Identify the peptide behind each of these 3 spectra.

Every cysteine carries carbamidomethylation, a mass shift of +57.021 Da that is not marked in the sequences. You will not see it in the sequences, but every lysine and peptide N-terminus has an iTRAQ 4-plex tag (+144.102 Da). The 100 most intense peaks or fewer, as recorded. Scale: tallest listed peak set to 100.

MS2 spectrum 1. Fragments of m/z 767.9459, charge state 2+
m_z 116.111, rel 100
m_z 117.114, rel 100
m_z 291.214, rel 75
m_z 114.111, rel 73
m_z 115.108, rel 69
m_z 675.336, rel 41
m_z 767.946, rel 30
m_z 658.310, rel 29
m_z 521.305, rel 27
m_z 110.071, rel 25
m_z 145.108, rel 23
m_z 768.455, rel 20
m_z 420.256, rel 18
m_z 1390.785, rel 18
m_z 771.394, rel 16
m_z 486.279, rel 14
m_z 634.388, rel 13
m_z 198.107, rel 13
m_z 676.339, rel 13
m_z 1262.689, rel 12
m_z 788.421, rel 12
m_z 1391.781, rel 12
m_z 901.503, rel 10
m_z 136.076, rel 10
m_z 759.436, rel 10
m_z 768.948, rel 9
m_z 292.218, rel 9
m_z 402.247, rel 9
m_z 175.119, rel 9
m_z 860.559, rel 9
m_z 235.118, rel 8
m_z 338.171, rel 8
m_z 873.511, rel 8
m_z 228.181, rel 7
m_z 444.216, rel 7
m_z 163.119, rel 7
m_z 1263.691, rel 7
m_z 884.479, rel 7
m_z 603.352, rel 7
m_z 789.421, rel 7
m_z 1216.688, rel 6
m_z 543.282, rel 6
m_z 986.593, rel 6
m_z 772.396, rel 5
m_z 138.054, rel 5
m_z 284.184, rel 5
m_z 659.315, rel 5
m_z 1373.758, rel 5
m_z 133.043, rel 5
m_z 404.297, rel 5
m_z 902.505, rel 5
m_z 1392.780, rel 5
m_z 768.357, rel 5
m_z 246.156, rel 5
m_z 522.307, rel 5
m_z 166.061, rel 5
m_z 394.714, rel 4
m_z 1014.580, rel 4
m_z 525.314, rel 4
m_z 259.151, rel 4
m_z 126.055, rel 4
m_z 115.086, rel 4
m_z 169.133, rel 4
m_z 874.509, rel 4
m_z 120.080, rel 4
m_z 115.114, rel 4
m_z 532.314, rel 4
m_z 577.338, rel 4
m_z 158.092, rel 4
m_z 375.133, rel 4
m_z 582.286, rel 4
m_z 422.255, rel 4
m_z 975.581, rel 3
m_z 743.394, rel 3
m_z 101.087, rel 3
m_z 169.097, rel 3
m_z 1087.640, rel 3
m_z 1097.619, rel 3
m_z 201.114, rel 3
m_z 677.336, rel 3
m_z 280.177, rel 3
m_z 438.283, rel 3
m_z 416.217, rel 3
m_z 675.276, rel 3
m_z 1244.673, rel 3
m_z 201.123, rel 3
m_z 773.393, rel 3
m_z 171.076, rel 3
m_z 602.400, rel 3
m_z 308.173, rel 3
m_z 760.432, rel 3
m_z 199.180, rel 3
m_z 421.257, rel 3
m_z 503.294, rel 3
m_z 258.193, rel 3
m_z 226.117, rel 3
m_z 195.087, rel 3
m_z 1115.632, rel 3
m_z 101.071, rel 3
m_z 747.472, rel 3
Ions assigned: 291.214 (y1+), 420.256 (y2+), 521.305 (y3+), 634.388 (y4+), 747.472 (y5+), 860.559 (y6+), 975.581 (y7+), 675.336 (b4+), 788.421 (b5+), 394.714 (b5++), 901.503 (b6+), 1014.580 (b7+), 1115.632 (b8+), 1244.673 (b9+), 402.247 (y2-H2O+), 503.294 (y3-H2O+), 444.216 (b2-NH3+), 543.282 (b3-NH3+), 658.310 (b4-NH3+), 771.394 (b5-NH3+), 884.479 (b6-NH3+), 1097.619 (b8-H2O+), 532.314 (a3+), 873.511 (a6+), 986.593 (a7+), 1087.640 (a8+), 1216.688 (a9+), 759.436 (precursor-NH3++), 767.946 (precursor++), 375.133 (CVD internal), 133.043 (imm(C(cam))), 145.108 (whole tag), 114.111 (reporter), 115.108 (reporter), 115.114 (reporter), 116.111 (reporter), 117.114 (reporter), 292.218 (y1+ M+1), 421.257 (y2+ M+1), 522.307 (y3+ M+1), 659.315 (b4-NH3+ M+1), 676.339 (b4+ M+1), 677.336 (b4+ M+2), 772.396 (b5-NH3+ M+1), 773.393 (b5-NH3+ M+2), 789.421 (b5+ M+1), 874.509 (a6+ M+1), 902.505 (b6+ M+1)
Putative IDs:
1) RCVDLIITEK, probability 0.99
Stretches of unproven order: R1-V3

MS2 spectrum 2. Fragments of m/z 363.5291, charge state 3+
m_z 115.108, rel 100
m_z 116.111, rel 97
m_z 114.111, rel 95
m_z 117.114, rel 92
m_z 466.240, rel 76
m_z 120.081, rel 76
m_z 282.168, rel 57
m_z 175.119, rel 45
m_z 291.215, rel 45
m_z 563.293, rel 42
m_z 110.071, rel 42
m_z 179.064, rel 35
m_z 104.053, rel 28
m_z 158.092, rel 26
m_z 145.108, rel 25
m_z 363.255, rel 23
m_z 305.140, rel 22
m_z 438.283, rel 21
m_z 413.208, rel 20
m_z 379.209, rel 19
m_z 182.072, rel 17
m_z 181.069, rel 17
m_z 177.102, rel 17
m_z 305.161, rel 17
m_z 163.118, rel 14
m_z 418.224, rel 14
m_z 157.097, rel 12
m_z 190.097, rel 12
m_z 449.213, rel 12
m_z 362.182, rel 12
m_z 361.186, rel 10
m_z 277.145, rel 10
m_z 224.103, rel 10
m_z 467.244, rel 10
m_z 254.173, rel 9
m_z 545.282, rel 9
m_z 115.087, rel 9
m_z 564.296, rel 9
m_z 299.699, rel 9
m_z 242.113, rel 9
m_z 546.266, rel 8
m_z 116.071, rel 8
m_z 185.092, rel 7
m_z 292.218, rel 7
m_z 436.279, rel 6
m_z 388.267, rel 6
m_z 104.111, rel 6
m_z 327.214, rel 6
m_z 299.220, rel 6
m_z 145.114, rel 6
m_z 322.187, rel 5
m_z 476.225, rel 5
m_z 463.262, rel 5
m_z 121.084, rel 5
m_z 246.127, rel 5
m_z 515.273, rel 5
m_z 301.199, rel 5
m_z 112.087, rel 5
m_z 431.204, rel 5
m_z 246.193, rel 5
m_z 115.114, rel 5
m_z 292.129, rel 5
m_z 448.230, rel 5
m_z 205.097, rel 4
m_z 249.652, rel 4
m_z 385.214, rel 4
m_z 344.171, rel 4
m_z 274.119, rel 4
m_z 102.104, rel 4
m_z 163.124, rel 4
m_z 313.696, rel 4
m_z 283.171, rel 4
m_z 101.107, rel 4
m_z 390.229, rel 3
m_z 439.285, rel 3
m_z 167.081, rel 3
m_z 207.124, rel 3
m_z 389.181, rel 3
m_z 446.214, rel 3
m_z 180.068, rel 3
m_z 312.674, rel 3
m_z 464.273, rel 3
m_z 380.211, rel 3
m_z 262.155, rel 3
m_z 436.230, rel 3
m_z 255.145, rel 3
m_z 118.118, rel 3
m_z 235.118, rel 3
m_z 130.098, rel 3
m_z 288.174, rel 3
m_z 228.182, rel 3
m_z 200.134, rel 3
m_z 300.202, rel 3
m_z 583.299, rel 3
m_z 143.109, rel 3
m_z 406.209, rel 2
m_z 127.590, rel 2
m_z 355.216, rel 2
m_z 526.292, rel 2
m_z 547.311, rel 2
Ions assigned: 175.119 (y1+), 322.187 (y2+), 379.209 (y3+), 466.240 (y4+), 563.293 (y5+), 282.168 (b1+), 413.208 (b2+), 526.292 (b3+), 158.092 (y1-NH3+), 305.161 (y2-NH3+), 448.230 (y4-H2O+), 449.213 (y4-NH3+), 545.282 (y5-H2O+), 546.266 (y5-NH3+), 254.173 (a1+), 385.214 (a2+), 157.097 (PS-CO internal), 167.081 (PS-H2O internal), 177.102 (GF-CO internal), 185.092 (PS internal), 205.097 (GF internal), 224.103 (PSG-H2O internal), 242.113 (PSG internal), 274.119 (SGF-H2O internal), 292.129 (SGF internal), 389.181 (PSGF internal), 104.053 (imm(M)), 110.071 (imm(H)), 112.087 (imm(R-NH3)), 120.081 (imm(F)), 145.108 (whole tag), 114.111 (reporter), 115.108 (reporter), 115.114 (reporter), 116.111 (reporter), 117.114 (reporter), 118.118 (reporter M+1), 121.084 (imm(F) M+1), 283.171 (b1+ M+1), 380.211 (y3+ M+1), 467.244 (y4+ M+1), 564.296 (y5+ M+1)
Putative IDs:
1) HMLPSGFR, probability 0.99
Organism: Mus musculus
Stretches of unproven order: none

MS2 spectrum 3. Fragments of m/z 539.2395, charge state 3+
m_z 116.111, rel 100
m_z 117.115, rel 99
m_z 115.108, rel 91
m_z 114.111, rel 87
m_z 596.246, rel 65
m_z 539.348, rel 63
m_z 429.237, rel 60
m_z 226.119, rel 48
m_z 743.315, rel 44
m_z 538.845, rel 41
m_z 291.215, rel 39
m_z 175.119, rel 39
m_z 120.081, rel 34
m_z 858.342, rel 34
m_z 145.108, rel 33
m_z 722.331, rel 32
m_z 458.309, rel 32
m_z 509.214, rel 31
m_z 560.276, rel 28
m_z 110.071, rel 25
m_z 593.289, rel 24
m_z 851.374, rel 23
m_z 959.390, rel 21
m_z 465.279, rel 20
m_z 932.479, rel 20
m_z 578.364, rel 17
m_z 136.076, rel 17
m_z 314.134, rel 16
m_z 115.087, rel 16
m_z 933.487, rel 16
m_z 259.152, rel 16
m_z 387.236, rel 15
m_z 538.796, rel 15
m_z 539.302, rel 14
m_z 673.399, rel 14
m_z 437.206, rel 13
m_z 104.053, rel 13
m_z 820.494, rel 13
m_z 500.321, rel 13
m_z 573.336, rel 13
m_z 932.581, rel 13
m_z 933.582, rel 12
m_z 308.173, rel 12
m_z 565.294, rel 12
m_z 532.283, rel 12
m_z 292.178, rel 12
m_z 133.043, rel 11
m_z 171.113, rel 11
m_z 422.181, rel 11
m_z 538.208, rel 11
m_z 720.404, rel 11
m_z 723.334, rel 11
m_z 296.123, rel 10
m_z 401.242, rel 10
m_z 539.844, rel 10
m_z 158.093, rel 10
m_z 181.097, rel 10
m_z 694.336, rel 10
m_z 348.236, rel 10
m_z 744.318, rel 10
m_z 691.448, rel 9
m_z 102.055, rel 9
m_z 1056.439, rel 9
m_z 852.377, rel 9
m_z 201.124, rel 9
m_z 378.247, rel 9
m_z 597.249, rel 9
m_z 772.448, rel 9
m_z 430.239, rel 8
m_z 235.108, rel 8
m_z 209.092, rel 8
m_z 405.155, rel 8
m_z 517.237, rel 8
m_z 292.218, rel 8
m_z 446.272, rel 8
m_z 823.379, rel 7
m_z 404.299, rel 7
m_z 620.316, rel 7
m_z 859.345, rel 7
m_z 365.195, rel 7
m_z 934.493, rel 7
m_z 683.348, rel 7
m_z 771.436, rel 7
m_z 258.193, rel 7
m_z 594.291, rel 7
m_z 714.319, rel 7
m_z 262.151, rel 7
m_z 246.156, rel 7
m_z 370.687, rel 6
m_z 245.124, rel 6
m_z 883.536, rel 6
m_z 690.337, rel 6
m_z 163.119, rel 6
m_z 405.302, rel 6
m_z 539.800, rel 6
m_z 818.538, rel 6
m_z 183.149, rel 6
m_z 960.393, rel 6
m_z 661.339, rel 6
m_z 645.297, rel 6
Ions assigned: 175.119 (y1+), 262.151 (y2+), 422.181 (y3+), 509.214 (y4+), 596.246 (y5+), 743.315 (y6+), 858.342 (y7+), 959.390 (y8+), 1056.439 (y9+), 292.178 (b1+), 429.237 (b2+), 560.276 (b3+), 437.206 (b6++), 158.093 (y1-NH3+), 245.124 (y2-NH3+), 405.155 (y3-NH3+), 370.687 (b5-H2O++), 401.242 (a2+), 532.283 (a3+), 235.108 (FS internal), 296.123 (PTD-H2O internal), 314.134 (PTD internal), 104.053 (imm(M)), 110.071 (imm(H)), 120.081 (imm(F)), 133.043 (imm(C(cam))), 145.108 (whole tag), 114.111 (reporter), 115.108 (reporter), 116.111 (reporter), 117.115 (reporter), 430.239 (b2+ M+1), 597.249 (y5+ M+1), 744.318 (y6+ M+1), 859.345 (y7+ M+1), 960.393 (y8+ M+1)
Putative IDs:
1) FHMPTDFSSCSR, probability 0.99
Organism: Mus musculus
Stretches of unproven order: none

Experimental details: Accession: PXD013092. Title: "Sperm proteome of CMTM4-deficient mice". This sample is of Mus musculus origin. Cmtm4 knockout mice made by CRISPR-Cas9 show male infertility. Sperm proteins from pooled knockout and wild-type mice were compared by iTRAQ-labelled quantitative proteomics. Conditions of this sample: material: sperm; itraq mix: Cmtm4 knockout and wild type. Digestion: trypsin. The mass spectrometer was Q Exactive.